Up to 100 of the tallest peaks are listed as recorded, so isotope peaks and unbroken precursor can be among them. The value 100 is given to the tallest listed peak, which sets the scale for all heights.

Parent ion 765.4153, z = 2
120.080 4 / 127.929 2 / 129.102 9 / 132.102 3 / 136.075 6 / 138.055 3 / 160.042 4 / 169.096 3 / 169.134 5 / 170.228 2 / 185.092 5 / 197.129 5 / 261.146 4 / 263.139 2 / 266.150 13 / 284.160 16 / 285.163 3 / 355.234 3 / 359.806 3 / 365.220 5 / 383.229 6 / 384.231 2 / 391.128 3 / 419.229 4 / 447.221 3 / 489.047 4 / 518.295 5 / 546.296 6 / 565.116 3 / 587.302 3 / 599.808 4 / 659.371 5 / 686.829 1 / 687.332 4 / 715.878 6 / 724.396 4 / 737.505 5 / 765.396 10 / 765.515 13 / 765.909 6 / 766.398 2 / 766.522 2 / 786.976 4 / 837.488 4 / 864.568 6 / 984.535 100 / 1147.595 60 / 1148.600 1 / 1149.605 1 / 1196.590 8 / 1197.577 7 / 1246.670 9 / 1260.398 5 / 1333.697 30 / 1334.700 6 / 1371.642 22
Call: VPSVYPLDRLEIE
Certainty: 99%
PTMs: none
Intensity explained: 67%
Measured neutral mass: 1528.816 Da
Order not shown by the fragments: P6-D8, R9-E11, I12-E13
Fragment ions: 136.075 Y immonium | 169.134 a(2) | 185.092 int. PS | 197.129 b(2) | 261.146 y(2) | 263.139 int. VY | 266.150 b(3)-H2O | 284.160 b(3) | 285.163 b(3) iso1 | 355.234 a(4) | 365.220 b(4)-H2O | 383.229 b(4) | 384.231 b(4) iso1 | 447.221 int. PSVY | 518.295 a(5) | 546.296 b(5) | 659.371 y(5) | 715.878 y(12)²⁺ | 724.396 int. PLDRLE | 984.535 y(8) | 1147.595 y(9) | 1148.600 y(9) iso1 | 1149.605 y(9) iso2 | 1246.670 y(10) | 1333.697 y(11) | 1334.700 y(11) iso1

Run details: The biological source of the sample is Homo sapiens. The sample: strain: C1R.B*07:02; material: B-lymphoblastoid cells; genotype: transfected with HLA-B*07:02; treatment: uninfected; extract: HLA class I peptides immunopurified with W6/32 antibody; fraction: pool 8. The analysis was done without digesting the sample with a protease. Instrument for these spectra: Q Exactive.